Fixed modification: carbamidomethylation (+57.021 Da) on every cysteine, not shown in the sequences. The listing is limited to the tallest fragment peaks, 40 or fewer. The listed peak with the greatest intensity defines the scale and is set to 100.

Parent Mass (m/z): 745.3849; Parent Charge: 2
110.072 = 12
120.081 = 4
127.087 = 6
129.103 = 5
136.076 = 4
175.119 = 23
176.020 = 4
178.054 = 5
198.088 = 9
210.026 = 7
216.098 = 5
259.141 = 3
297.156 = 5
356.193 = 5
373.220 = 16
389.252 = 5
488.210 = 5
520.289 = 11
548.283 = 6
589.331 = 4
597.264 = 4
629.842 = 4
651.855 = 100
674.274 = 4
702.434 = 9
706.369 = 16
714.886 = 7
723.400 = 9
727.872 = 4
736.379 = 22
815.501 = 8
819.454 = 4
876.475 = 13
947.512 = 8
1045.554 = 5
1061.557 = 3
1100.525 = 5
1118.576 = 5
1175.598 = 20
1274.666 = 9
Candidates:
  QSVGGNAGIWFPTR | very high
PTMs: none; Formula: C67H100N20O19; Theoretical neutral mass: 1488.7474 Da; Precursor error: +5.3 ppm; Matched intensity: 47%; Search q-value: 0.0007; Measured neutral mass: 1488.755 Da
Fragment assignments:
m/z 175.119: y1
m/z 373.220: y3
m/z 520.289: y4
m/z 706.369: y5
m/z 819.454: y6
m/z 876.475: y7
m/z 947.512: y8
m/z 1061.557: y9
m/z 1118.576: y10
m/z 1175.598: y11
m/z 1274.666: y12
m/z 216.098: b2
m/z 259.141: y2-NH3
m/z 356.193: y3-NH3
m/z 198.088: b2-H2O
m/z 297.156: b3-H2O
m/z 597.264: b7-NH3
m/z 1100.525: b11-NH3
m/z 736.379: p-H2O++
m/z 120.081: immonium F

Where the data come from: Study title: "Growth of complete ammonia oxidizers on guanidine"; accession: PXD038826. Sample organism: Candidatus Nitrospira inopinata. The digesting enzyme was trypsin. The mass spectrometer used was Q Exactive HF, with HCD as the fragmentation method.